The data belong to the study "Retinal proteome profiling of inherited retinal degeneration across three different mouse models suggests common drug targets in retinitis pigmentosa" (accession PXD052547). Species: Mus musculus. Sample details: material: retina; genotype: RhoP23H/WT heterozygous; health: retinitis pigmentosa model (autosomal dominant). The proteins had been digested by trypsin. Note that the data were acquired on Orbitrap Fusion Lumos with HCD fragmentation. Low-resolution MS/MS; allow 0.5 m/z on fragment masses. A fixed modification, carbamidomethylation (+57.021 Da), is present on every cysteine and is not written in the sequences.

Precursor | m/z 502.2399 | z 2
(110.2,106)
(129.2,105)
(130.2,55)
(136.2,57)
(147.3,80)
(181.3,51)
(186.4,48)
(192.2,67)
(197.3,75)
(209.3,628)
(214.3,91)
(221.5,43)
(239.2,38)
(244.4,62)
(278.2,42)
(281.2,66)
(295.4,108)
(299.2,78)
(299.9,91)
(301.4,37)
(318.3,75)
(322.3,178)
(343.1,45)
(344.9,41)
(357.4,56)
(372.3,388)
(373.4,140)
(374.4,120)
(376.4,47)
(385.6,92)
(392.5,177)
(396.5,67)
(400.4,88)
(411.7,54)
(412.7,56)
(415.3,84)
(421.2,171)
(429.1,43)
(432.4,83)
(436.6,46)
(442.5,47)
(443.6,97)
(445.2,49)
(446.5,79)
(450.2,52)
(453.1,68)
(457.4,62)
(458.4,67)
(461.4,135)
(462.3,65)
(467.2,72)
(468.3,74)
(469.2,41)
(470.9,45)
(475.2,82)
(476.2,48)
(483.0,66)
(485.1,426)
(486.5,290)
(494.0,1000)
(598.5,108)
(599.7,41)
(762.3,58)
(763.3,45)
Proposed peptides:
  YGGQHSAAGR (98%)
Mods: none
Elemental formula: C41H62N16O14
Monoisotopic mass: 1002.4631 Da
Mass error: +2.1 ppm
Share of listed intensity explained: 15%
Bonds covered: 6 of 9
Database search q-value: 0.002
Order not fixed by the main ion series: S6-G9
Peak assignments: Imm-H at 110.2 | y2-H2O at 214.3 | b3 at 278.2 | y6 2+ at 299.9 | y4-NH3 at 357.4 | y8 2+ at 392.5 | b9 2+ at 415.3 | y9 2+ at 421.2 | y5 at 461.4 | y6 at 598.5